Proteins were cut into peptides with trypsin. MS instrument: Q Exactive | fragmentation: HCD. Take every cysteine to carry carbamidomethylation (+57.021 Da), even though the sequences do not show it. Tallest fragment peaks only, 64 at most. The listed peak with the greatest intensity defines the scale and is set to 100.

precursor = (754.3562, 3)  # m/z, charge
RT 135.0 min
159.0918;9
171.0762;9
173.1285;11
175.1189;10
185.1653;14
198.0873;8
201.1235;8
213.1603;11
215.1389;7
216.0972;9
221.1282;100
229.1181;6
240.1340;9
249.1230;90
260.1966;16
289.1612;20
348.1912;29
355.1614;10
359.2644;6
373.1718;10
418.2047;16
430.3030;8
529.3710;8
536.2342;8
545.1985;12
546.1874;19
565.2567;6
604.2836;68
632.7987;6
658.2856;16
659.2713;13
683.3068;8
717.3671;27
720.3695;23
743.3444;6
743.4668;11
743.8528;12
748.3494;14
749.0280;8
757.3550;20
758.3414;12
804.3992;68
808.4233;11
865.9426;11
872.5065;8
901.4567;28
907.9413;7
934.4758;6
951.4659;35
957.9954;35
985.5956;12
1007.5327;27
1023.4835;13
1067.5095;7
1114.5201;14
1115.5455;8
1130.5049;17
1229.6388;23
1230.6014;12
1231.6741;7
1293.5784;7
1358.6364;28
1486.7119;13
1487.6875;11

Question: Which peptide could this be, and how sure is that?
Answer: {"QSTMDLVKEDYFSIWENR": "firm"}

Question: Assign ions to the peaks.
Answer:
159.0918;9 imm W
171.0762;9 unknown
173.1285;11 internal SI-CO
175.1189;10 y1
185.1653;14 internal LV-CO
198.0873;8 b2-H2O
201.1235;8 internal SI
213.1603;11 internal LV
215.1389;7 unknown
216.0972;9 b2
221.1282;100 unknown
229.1181;6 internal DL
240.1340;9 unknown
249.1230;90 unknown
260.1966;16 unknown
289.1612;20 y2
348.1912;29 unknown
355.1614;10 internal KED-H2O
359.2644;6 unknown
373.1718;10 internal KED
418.2047;16 y3
430.3030;8 unknown
529.3710;8 unknown
536.2342;8 internal KEDY
545.1985;12 b5-H2O
546.1874;19 b5-NH3
565.2567;6 b10-H2O^2+
604.2836;68 y4
632.7987;6 unknown
658.2856;16 b6-H2O
659.2713;13 b6-NH3
683.3068;8 unknown
717.3671;27 y5
720.3695;23 unknown
743.3444;6 unknown
743.4668;11 unknown
743.8528;12 y11^2+
748.3494;14 precursor-H2O^3+
749.0280;8 unknown
757.3550;20 b7-H2O
758.3414;12 b7-NH3
804.3992;68 y6
808.4233;11 unknown
865.9426;11 unknown
872.5065;8 unknown
901.4567;28 unknown
907.9413;7 unknown
934.4758;6 unknown
951.4659;35 y7
957.9954;35 unknown
985.5956;12 unknown
1007.5327;27 unknown
1023.4835;13 y16^2+
1067.5095;7 unknown
1114.5201;14 y8
1115.5455;8 unknown
1130.5049;17 b10-NH3
1229.6388;23 unknown
1230.6014;12 unknown
1231.6741;7 unknown
1293.5784;7 unknown
1358.6364;28 unknown
1486.7119;13 unknown
1487.6875;11 unknown
Further peaks fit a co-eluting peptide: TFVLADEKEDELEDVVAVLK, 3+, precursor 754.73. Ions: b2 at 249.1230, y2 at 260.1966, b3 at 348.1912, y3 at 359.2644, y4 at 430.3030, y5 at 529.3710, y7 at 743.4668, y8 at 872.5065, y9 at 985.5956